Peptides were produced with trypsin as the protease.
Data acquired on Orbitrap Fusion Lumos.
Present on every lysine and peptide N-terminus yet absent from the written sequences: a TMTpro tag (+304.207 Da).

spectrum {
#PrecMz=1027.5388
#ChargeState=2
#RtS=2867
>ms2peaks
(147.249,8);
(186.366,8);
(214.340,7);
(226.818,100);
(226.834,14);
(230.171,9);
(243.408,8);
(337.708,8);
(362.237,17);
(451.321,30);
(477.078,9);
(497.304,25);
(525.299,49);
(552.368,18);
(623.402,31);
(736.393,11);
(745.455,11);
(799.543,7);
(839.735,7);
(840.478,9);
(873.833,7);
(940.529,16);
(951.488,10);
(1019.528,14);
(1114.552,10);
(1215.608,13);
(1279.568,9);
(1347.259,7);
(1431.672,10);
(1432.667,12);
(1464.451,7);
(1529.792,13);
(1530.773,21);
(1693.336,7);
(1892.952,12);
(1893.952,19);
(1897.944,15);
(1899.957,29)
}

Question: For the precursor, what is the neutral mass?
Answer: Mass (neutral) 2053.063 Da, computed as (m/z − 1.00728) × 2.

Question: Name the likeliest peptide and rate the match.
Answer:
  GYPNSQYTTDATK | 99%

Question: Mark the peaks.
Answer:
362.237 b1
451.321 y1
497.304 a2
525.299 b2
552.368 y2
623.402 y3
736.393 b4
940.529 y6
951.488 b6
1114.552 b7
1215.608 b8
1431.672 b10
1432.667 b10+i
1529.792 y11

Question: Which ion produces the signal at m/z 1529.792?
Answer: That peak, m/z 1529.792, is y11: the last 11 residues (PNSQYTTDATK), charge 1+.